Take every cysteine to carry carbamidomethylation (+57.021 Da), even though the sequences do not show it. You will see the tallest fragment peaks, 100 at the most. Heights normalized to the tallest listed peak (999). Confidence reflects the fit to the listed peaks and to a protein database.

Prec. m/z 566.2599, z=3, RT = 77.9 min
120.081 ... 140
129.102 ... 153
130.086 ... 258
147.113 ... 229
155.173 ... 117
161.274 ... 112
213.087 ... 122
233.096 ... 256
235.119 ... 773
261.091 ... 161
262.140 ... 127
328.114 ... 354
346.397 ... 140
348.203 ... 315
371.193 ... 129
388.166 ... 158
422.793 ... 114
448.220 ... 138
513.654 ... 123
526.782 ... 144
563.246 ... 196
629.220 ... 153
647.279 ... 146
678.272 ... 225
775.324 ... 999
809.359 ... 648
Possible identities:
1. PHLMSQDIPDDWDK (prob. 99%)
Precursor error: +0.9 ppm
Matched intensity: 75%
Backbone bonds with an ion: 9 of 13
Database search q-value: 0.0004
Precursor neutral mass: 1695.758 Da
Order not shown by the fragments: P1-H2, M4-D7
Fragment ions:
| m/z | ion |
|---|---|
| 129.102 | y1-18 |
| 130.086 | y1-17 |
| 147.113 | y1 |
| 213.087 | internal PD |
| 235.119 | b2 |
| 262.140 | y2 |
| 328.114 | internal PDD |
| 348.203 | b3 |
| 388.166 | y6^2 |
| 448.220 | y3 |
| 563.246 | y4 |
| 629.220 | internal PDDWD |
| 678.272 | y5 |
| 775.324 | y6 |
| 809.359 | b7 |

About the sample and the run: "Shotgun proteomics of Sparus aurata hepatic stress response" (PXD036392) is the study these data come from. Source organism: Sparus aurata. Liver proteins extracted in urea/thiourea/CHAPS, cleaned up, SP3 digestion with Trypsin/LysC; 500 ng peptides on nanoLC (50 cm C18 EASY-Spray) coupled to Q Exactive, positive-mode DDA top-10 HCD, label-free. The sample: material: liver; trial: hypoxia; time: 48 h. Digestion enzyme: trypsin. Spectra from Q Exactive.